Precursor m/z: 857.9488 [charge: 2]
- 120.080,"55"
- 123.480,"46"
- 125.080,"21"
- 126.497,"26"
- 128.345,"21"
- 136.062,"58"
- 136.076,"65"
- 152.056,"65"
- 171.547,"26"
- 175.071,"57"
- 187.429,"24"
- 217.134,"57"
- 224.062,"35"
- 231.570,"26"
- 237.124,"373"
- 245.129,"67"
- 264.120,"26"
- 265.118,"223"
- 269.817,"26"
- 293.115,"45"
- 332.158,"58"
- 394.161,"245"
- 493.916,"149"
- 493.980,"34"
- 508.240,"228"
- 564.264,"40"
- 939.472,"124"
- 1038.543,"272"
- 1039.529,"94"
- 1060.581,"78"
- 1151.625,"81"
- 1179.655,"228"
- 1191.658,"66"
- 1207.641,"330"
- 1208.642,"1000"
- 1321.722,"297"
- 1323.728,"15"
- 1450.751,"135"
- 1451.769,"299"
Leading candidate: TYEIGIVRQFPFSSA (firm, 99%)
PTMs: none; Chemical formula: C80H119N19O23; Monoisotopic mass: 1713.8726 Da; Error: +6.1 ppm; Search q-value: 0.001; Source protein: Polyamine-transporting ATPase 13A3 (ATP13A3, Q9H7F0); Residues: 617-631
Marked peaks:
imm F	120.080
imm Y	136.076
int SS	175.071
int FP-CO	217.134
a2	237.124
int FP	245.129
y3	264.120
b2	265.118
int YE	293.115
int PFS	332.158
b3	394.161
y5	508.240
b5	564.264
y8	939.472
y9	1038.543
b9	1060.581
y10	1151.625
a10	1179.655
b10	1207.641
y11	1208.642
y12	1321.722
y13	1450.751
b12	1451.769

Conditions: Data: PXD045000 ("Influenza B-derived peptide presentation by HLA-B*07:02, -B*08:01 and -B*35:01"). Source organism: Homo sapiens. Cryomilled cell lysis, HLA-I immunoaffinity purification with W6/32, acid elution, RP-HPLC fractionation pooled into 9 pools, iRT peptides spiked; DDA LC-MS/MS on Q Exactive Plus. Sample conditions: strain: C1R.B*35:01; material: B-lymphoblastoid cells; genotype: transfected with HLA-B*35:01; treatment: uninfected; extract: HLA class I peptides immunopurified with W6/32 antibody; fraction: pool 4. Measurement was carried out with no protease digestion.